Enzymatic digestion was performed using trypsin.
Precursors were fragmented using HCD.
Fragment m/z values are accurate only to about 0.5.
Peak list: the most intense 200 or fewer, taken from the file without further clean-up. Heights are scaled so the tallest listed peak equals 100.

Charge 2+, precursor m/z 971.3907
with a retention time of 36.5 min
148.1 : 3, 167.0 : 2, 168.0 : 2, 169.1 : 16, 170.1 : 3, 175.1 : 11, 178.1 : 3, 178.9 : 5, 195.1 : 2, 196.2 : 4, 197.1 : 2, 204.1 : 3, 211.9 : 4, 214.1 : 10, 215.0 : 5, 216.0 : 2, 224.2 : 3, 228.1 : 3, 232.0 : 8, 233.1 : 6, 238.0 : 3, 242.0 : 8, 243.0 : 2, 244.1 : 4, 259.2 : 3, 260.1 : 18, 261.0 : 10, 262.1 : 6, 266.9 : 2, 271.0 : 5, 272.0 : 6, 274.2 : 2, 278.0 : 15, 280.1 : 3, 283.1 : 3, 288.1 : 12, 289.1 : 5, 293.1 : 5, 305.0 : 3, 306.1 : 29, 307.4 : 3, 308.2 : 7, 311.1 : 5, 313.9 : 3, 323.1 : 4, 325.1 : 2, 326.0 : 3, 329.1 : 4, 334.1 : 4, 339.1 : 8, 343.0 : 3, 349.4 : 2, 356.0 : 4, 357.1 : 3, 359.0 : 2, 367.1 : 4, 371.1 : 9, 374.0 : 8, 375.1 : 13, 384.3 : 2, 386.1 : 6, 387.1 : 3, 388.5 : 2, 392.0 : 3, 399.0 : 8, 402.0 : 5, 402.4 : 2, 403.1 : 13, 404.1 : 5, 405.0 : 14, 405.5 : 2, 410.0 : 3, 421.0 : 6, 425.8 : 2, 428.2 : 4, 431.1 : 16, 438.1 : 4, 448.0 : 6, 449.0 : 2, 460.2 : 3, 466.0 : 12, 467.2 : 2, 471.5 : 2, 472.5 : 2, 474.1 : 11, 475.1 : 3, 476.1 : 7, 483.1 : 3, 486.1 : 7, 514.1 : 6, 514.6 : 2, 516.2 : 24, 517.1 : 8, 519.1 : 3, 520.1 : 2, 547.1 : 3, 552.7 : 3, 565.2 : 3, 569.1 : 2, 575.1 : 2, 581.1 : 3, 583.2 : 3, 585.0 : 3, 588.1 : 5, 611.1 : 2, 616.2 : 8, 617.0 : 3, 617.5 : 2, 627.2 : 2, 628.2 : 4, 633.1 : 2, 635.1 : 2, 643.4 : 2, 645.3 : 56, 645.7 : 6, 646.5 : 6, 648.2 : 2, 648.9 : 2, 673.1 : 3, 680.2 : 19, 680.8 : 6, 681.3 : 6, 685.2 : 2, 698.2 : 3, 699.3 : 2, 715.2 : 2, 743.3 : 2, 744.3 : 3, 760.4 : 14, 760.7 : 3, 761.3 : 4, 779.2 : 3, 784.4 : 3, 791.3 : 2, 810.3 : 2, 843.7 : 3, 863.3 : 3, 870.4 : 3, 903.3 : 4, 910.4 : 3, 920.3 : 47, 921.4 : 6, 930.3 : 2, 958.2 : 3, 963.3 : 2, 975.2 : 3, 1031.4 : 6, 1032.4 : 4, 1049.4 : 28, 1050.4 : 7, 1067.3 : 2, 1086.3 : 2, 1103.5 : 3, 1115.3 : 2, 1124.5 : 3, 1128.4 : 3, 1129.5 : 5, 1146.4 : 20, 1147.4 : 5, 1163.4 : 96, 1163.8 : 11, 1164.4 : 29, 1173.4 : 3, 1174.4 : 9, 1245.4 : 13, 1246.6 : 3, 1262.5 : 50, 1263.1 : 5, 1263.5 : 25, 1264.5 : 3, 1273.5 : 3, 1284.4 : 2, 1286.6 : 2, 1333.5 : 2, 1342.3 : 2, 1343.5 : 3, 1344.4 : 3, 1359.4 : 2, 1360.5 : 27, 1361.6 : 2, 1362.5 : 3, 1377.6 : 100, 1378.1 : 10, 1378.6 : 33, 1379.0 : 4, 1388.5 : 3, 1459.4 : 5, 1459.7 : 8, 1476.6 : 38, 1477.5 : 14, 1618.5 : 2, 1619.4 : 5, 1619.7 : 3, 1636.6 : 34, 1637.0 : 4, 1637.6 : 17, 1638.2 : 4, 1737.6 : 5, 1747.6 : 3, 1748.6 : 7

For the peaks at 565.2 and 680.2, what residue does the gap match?
The separation is 115.0, consistent with aspartate (D) at residue mass 115.0.

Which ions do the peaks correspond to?
175.1	y1 +R
403.1	y3 +NN
516.2	y4 +L
645.3	y5 +E
760.4	y6 +D
920.3	y7 +C[+57.0215]
1049.4	y8 +E
1163.4	y9 +N
1262.5	y10 +V
1377.6	y11 +D
1476.6	y12 +V
1636.6	y13 +C[+57.0215]
306.1	b2 +[+57.0215]-M[+15.9949]T
466.0	b3 +C[+57.0215]
565.2	b4 +V
680.2	b5 +D
779.2	b6 +V
386.1	y3-NH3
743.3	y6-NH3
1146.4	y9-NH3
1245.4	y10-NH3
1360.5	y11-NH3
288.1	b2-H2O
448.0	b3-H2O
547.1	b4-H2O
278.0	a2
438.1	a3
449.0	b3-H2O 13C
517.1	y4 13C
921.4	y7 13C
1050.4	y8 13C
1147.4	y9-NH3 13C
1246.6	y10-NH3 13C
1361.6	y11-NH3 13C
1477.5	y12 13C

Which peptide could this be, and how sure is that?
[+57.0215]-M[+15.9949]TC[+57.0215]VDVNEC[+57.0215]DELNNR [0.85] / another sequence or form [0.15]